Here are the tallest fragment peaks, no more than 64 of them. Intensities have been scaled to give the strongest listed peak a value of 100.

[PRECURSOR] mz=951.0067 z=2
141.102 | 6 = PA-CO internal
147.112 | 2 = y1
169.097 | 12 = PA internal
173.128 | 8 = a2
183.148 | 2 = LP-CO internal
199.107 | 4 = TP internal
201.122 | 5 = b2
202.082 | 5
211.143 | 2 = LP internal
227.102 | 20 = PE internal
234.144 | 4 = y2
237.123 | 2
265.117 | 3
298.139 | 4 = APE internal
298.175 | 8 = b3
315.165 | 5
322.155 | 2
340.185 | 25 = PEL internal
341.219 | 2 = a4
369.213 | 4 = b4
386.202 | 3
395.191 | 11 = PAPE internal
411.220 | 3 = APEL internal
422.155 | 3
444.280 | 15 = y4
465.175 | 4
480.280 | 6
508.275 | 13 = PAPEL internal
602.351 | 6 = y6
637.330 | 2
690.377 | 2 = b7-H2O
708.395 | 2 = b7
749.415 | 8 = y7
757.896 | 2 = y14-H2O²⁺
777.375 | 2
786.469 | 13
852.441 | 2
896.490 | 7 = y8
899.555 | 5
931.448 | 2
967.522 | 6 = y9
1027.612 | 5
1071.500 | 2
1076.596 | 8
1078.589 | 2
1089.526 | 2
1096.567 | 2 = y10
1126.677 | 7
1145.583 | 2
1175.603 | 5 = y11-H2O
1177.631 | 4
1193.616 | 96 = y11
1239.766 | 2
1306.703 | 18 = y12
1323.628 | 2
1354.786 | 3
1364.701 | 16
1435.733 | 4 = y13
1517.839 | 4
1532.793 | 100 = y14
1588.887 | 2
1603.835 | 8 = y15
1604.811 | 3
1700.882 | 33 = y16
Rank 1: SLPAPELPEAFFGTPISK
Probability correct: 99%
Modified residues: none | Elemental formula: C90H137N19O26 | Monoisotopic mass: 1899.9982 Da | Explained intensity: 78% | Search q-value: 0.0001 | Protein match: Protein ELYS (AHCTF1, Q8WYP5) | Species: Homo sapiens | Cleavage: one end was not made by the enzyme | Order not shown by the fragments: S1-L2, G13-T14, P15-I16

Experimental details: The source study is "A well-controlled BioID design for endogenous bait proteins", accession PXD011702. The sample was taken from Homo sapiens. HCT116 cells, doxorubicin 1 µM and biotin 50 µM for 24 h, RIPA lysis, streptavidin bead enrichment of biotinylated proteins, on-bead trypsin digestion, label-free LC-MS/MS on Q Exactive (HCD). Experimental condition: strain: HCT116; material: cells; treatment: doxorubicin and biotin; dose: doxorubicin 1 µM; biotin 50 µM; time: 24 h; medium: McCoy's 5A with dialyzed FBS; extract: streptavidin enrichment of biotinylated proteins. Digestion protease: trypsin. Recorded on Q Exactive. The peak lists were processed by MaxQuant, which moves fragments of known charge to their 1+ m/z.